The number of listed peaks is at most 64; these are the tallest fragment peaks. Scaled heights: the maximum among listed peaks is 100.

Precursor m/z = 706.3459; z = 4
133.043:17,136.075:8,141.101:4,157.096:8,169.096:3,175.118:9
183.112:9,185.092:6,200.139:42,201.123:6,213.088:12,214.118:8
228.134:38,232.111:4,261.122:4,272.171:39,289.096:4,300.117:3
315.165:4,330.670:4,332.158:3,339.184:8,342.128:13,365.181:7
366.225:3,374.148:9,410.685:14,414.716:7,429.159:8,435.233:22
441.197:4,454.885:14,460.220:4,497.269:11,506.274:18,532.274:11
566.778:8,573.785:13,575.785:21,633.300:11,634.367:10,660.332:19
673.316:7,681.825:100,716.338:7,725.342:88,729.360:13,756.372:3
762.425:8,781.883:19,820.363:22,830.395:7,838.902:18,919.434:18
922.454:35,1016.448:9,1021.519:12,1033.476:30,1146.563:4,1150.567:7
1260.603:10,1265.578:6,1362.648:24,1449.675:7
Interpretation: YPASLQC[Carbamidomethyl]VNINISPDEVC[Carbamidomethyl]QKAYPR, probability 0.85; alternatively PYASLQC[Carbamidomethyl]VNINISPDEVC[Carbamidomethyl]QKAYPR, probability 0.15
These differ by one swap of neighbours.
Chemical formula: C122H192N34O39S2 | Matched intensity: 91% | Bonds covered: 21 of 23 | From protein: Kallikrein-14 (KLK14, Q9P0G3) | Location: 174-197 | Neutral mass: 2821.354 Da | Order not shown by the fragments: Y1-P2, S4-L5
Assigned peaks under the best match:
133.043  imm(C(cam))
136.075  imm(Y)
141.101  PA-CO internal
157.096  SP-CO internal
169.096  PA internal
175.118  y1
183.112  SL-H2O internal
185.092  SP internal
200.139  KA internal
201.123  SL internal
213.088  PD internal
214.118  VN internal
228.134  NI internal
261.122  b2
272.171  y2
289.096  QC[Carbamidomethyl] internal
300.117  SPD internal
315.165  NIS internal
332.158  b3
342.128  PDE internal
374.148  C[Carbamidomethyl]VN internal
429.159  SPDE internal
435.233  y3
441.197  PDEV internal
454.885  y11+++
497.269  PASLQ internal
506.274  y4
532.274  b5
566.778  y9-H2O++
575.785  y9++
633.300  y10++
634.367  y5
660.332  b6
673.316  y11-NH3++
681.825  y11++
716.338  y12-H2O++
725.342  y12++
762.425  y6
781.883  y13++
820.363  b7
830.395  y14-NH3++
838.902  y14++
919.434  b8
922.454  y7
1016.448  b9-NH3
1021.519  y8
1033.476  b9
1146.563  b10
1150.567  y9
1260.603  b11
1265.578  y10
1362.648  y11
1449.675  y12

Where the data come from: Sample from Homo sapiens. Digestion was done with trypsin. The experiment used HCD for fragmentation.